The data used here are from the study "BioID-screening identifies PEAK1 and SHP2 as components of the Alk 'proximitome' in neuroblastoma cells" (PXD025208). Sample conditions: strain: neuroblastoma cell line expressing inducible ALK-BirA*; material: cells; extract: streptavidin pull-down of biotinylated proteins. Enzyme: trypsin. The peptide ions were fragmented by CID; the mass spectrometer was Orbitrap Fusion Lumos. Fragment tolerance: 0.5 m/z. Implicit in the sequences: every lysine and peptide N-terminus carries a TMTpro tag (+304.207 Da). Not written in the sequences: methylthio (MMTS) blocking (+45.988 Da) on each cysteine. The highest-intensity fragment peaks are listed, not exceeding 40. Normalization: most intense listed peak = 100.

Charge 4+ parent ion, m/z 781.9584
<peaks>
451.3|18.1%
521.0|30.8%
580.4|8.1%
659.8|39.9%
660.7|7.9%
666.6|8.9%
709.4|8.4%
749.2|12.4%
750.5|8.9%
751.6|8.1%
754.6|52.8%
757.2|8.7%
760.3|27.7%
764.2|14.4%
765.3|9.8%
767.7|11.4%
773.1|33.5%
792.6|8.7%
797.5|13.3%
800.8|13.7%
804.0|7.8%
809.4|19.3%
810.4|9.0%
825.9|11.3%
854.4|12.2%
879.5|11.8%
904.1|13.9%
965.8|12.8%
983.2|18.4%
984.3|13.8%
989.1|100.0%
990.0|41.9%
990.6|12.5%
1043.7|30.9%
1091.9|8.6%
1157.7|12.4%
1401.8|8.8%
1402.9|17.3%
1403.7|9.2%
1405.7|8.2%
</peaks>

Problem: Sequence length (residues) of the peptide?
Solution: 17 amino acid residues.

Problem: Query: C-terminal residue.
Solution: K (lysine).

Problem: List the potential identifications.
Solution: MKGDYDVTVPKVEGEIK (99%)

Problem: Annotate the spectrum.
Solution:
451.3,y1
521.0,b4++
659.8,b6++
709.4,b7++
750.5,y4
754.6,y8++
760.3,b8++
792.6,b13+++
804.0,y9++
809.4,b9++
879.5,y5
904.1,y11++

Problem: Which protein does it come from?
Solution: Neuroblast differentiation-associated protein AHNAK (AHNAK, Q09666), residues 1465 to 1481.

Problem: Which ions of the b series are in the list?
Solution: b4, b6, b7, b8, b9 and b13.

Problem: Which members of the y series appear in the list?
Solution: y1, y4, y5, y8, y9 and y11.